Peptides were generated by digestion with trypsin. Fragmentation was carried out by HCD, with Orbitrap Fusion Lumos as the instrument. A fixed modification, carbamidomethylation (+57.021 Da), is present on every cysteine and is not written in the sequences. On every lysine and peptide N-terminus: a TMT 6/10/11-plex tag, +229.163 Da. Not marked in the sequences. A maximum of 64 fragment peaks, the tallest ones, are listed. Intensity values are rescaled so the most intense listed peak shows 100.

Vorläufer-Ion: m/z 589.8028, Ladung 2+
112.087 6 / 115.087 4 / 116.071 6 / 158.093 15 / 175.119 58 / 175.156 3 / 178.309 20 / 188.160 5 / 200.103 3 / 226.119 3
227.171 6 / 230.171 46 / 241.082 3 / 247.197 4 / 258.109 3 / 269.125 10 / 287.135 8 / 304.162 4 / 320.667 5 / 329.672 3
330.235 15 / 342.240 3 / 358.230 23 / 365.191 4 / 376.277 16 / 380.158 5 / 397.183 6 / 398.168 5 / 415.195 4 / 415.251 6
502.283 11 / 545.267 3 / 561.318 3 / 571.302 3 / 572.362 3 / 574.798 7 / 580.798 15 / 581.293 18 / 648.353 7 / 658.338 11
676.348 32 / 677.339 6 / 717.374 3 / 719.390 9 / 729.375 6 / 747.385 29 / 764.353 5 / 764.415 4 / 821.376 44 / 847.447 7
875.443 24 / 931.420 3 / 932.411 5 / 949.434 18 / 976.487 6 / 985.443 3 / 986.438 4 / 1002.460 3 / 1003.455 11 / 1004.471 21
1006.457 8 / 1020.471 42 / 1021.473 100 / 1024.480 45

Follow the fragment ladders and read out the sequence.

The precursor, m/z 589.8028 with charge state 2+, has neutral mass 1177.591 Da.

y series read C-terminus first; origin at water plus a proton (19.018):
y1 175.119: +156.101 = R
y2 304.162: +129.043 = E
y? 764.353: +460.191 = an unassigned stretch
y? 821.376: +57.023 = G
Step from the last y ion to MH+: 357.22 = Q with the terminal +229.16

Here is the b series, read from the N-terminus and starting from a proton (1.007):
b1 358.230: +357.223 = Q with the terminal +229.16
b2 415.251: +57.021 = G
b3 502.283: +87.032 = S
b5 676.348: +174.065 = maybe S + S
b6 747.385: +71.037 = A
b7 875.443: +128.058 = Q
From the last b ion to the whole peptide (MH+, less water): 285.14 = a gap (could be E + R, or V + W, in either order)

Together the steps give QGS(174.065 Da)AQER, with each open stretch written as its mass.

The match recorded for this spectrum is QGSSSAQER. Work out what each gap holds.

The gap of 174.065 is SS, calculated 174.064.
The whole peptide comes to 1177.589 Da, against 1177.591 measured.

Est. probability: 99%
Labelled peaks: 175.12 is y1 | 304.16 is y2 | 764.35 is y7 | 821.38 is y8 | 358.23 is b1 | 415.25 is b2 | 502.28 is b3 | 676.35 is b5 | 747.39 is b6 | 875.44 is b7 | 158.09 is y1-NH3 | 287.14 is y2-NH3 | 415.20 is y3-NH3 | 571.30 is b4-H2O | 658.34 is b5-H2O | 729.38 is b6-H2O | 330.24 is a1 | 648.35 is a5 | 719.39 is a6 | 847.45 is a7 | 580.80 is prec-H2O²⁺ | 581.29 is prec-NH3²⁺ | 200.10 is internal AQ | 258.11 is internal QE | 112.09 is R-NH3 immonium | 230.17 is cleaved tag